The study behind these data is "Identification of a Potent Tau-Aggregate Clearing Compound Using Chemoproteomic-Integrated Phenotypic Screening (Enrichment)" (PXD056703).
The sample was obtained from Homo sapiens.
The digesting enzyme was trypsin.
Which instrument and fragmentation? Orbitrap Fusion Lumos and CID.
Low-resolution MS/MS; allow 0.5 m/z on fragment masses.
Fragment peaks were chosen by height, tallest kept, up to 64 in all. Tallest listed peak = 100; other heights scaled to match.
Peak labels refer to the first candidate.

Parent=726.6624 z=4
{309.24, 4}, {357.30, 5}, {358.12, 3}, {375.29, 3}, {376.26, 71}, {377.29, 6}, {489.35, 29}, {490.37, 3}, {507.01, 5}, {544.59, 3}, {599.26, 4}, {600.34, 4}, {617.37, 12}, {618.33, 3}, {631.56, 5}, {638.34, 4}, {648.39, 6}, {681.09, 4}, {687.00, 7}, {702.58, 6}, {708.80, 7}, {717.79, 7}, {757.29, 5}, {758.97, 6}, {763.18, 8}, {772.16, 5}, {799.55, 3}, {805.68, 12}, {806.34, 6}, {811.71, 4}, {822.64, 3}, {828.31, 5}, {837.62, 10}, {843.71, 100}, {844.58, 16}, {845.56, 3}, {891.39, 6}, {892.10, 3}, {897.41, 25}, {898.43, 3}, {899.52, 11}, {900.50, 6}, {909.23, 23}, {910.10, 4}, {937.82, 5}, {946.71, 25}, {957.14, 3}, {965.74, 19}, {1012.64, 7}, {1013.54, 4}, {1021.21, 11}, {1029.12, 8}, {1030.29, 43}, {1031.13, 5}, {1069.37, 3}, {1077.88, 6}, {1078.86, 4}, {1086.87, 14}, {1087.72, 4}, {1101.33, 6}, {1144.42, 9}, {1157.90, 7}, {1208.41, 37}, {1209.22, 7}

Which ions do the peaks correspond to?
376.26  y1
489.35  y2
617.37  y3
309.24  y3++
946.71  y14++
897.41  y22+++
899.52  b9
1012.64  b10
909.23  b17++
965.74  b18++
1030.29  b19++
1086.87  b20++
1144.42  b21++
1208.41  b22++
600.34  y3-NH3
1021.21  b19-H2O++
377.29  y1 isotope
490.37  y2 isotope
618.33  y3 isotope
900.50  b9 isotope
1013.54  b10 isotope

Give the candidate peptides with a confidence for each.
TISAVGEQLLPTVEHLQLELDQLK[TMT6plex]
Posterior probability: 0.99
Lower-ranked matches: none

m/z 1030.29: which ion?
The ion at m/z 1030.29 is b19++, corresponding to the first 19 residues (TISAVGEQLLPTVEHLQLE), charge 2+.

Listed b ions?
b9, b10, b17, b18, b19, b20, b21 and b22.

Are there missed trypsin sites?
No, none.

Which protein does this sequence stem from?
SUN domain-containing protein 1 (SUN1, O94901), residues 463 to 486.